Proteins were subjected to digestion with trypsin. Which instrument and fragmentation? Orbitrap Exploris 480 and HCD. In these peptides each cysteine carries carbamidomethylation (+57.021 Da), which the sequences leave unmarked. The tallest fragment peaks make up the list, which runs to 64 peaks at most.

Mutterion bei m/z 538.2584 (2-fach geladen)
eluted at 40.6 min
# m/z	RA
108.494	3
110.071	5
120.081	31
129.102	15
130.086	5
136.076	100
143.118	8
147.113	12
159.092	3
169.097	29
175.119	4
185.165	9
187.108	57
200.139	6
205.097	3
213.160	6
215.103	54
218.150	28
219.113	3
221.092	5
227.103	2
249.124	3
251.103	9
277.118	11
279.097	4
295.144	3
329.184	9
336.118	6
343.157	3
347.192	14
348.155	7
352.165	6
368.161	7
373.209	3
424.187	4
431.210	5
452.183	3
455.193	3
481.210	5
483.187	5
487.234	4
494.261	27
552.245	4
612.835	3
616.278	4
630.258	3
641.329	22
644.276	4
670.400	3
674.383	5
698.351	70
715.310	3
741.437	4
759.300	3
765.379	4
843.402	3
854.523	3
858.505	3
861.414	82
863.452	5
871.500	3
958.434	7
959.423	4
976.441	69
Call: VDYGFFEAK
Probability: 99%
PTMs: none; Theoretical neutral mass: 1074.5022 Da; Matched intensity: 83%; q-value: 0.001; Cleavage: one end was not made by the enzyme; Residues the ladder does not order: none
Ions assigned: imm. Y = 136.076 | y7 = 861.414 | y6 = 698.351 | y8 = 976.441 | a2 = 187.108 | b2 = 215.103 | imm. F = 120.081 | y2 = 218.150 | y4 = 494.261 | y5 = 641.329 | y1-H2O = 129.102 | y3 = 347.192 | y1 = 147.113 | internal FE = 277.118 | y3-H2O = 329.184 | internal DY-CO = 251.103 | internal YGF = 368.161 | y8-H2O = 958.434 | internal FEA = 348.155 | internal DYG = 336.118 | internal GFF = 352.165 | y2-H2O = 200.139 | y1-NH3 = 130.086 | internal YG = 221.092 | y7^2+ = 431.210 | internal GFFE = 481.210 | internal DYGF = 483.187 | y8-NH3 = 959.423 | internal DY = 279.097 | internal FFE = 424.187 | internal FF = 295.144 | internal GF = 205.097 | y7-H2O = 843.402 | internal FE-CO = 249.124